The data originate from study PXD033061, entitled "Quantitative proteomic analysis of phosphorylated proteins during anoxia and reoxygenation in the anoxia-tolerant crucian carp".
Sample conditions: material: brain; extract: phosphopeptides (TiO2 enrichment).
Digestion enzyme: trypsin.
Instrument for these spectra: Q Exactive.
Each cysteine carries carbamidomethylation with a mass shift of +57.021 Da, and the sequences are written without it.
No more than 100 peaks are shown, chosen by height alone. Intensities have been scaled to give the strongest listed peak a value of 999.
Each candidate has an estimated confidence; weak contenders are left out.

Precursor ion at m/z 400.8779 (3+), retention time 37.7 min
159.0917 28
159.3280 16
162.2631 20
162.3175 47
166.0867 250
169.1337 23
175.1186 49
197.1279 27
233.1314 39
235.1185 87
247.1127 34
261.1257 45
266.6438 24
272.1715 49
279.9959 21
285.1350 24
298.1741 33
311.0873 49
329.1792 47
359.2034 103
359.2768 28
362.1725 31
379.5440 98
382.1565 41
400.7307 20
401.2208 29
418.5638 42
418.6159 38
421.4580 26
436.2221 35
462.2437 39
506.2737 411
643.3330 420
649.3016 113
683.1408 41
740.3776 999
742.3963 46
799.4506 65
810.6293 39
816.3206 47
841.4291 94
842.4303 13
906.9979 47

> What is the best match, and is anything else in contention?
VM[+15.9949]ITPHFSPR (99%)

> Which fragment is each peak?
175.12 = y1 | 233.13 = int M[+15.9949]I-CO | 235.12 = int PH | 247.11 = b2 | 261.13 = int M[+15.9949]I | 272.17 = y2 | 285.14 = int HF | 359.20 = y3 | 362.17 = int M[+15.9949]IT | 379.54 = p-CH4SO^3 | 506.27 = y4 | 643.33 = y5 | 740.38 = y6 | 841.43 = y7 | 842.43 = y7 isotope

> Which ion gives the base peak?
m/z 740.3776 is labelled y6, which refers to the last 6 residues (PHFSPR), charge 1+.